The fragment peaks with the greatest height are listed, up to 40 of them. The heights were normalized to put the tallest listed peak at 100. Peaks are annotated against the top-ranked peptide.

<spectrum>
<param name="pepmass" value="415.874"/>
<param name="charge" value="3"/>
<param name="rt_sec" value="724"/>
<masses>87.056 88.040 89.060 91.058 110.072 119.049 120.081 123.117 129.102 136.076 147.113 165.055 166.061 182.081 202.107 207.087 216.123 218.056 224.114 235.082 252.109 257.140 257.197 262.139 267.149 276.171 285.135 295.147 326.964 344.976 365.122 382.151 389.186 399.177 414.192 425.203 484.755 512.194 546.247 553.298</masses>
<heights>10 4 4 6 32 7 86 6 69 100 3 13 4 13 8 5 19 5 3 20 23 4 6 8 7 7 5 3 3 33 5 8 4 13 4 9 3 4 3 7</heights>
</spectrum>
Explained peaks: 182.081 = y1, 425.203 = y3, 553.298 = y4, 252.109 = b2, 399.177 = b3, 546.247 = b4, 235.082 = b2-NH3, 382.151 = b3-NH3, 87.056 = a1, 224.114 = a2, 257.140 = int(HF-CO), 257.197 = int(KK), 276.171 = int(FK), 285.135 = int(HF), 88.040 = immonium D, 110.072 = immonium H, 120.081 = immonium F, 136.076 = immonium Y
Assignment: NHFFFKKDY - 99%
Molecular formula: C62H80N14O14; Monoisotopic mass: 1244.5978 Da; Bond coverage: 6 of 8; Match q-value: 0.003; Species: Homo sapiens; Neutral mass: 1244.600 Da

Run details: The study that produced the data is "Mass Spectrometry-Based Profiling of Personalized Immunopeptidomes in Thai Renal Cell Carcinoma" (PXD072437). The biological source of the sample is Homo sapiens. Conditions of this sample: material: kidney tumour tissue; clinical group: renal cell carcinoma; extract: HLA class I immunopeptides (W6/32 immunoprecipitation); fraction: 2. A protease was not used on the sample before the peptides were measured. Instrument for these spectra: Q Exactive HF.